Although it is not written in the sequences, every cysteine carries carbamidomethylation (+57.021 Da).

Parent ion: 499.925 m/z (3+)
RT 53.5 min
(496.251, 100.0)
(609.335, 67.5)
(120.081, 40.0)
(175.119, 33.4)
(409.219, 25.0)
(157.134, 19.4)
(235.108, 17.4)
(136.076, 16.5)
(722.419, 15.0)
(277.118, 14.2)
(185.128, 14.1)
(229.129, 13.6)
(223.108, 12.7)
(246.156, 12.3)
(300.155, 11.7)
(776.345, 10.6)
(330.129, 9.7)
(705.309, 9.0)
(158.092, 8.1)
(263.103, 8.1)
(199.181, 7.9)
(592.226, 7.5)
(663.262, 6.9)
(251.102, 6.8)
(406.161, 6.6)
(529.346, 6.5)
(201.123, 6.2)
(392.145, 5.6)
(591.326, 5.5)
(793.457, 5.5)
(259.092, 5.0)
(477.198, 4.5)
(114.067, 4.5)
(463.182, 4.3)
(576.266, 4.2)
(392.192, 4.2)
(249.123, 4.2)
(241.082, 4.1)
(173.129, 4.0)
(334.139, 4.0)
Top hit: LADFEEALLSYAR
Conf.: 99%
Mods: none; Chemical formula: C68H104N16O22; Calculated mass: 1496.7511 Da; Backbone bonds with an ion: 10 of 12; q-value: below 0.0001; Taxon: Aliivibrio salmonicida; Measured neutral mass: 1496.753 Da; Residues whose order the peaks leave open: L1-A2, F4-E5
Interpreted peaks:
ion	m/z
y1	175.119
y2	246.156
y3	409.219
y4	496.251
y5	609.335
y6	722.419
y7	793.457
b2	185.128
b3	300.155
b5	576.266
b6	705.309
b7	776.345
y1-NH3	158.092
y2-NH3	229.129
y3-NH3	392.192
y5-H2O	591.326
a2	157.134
int LS-CO	173.129
int LS	201.123
int SY-CO	223.108
int YA	235.108
int EE-H2O	241.082
int FE-CO	249.123
int SY	251.102
int EE	259.092
int DF	263.103
int FE	277.118
int EEA	330.129
int ADF	334.139
int DFE	392.145
int FEE	406.161
int ADFE	463.182
int FEEA	477.198
immonium F	120.081
immonium Y	136.076

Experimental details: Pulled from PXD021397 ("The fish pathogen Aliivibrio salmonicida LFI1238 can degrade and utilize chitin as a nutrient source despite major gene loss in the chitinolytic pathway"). The sample was obtained from Aliivibrio salmonicida LFI1238. Conditions of this sample: strain: LFI1238; medium: minimal medium with 1% beta-chitin as sole carbon source; time: mid-exponential phase. Digestion: trypsin. Fragmentation by HCD; spectra measured on Q Exactive.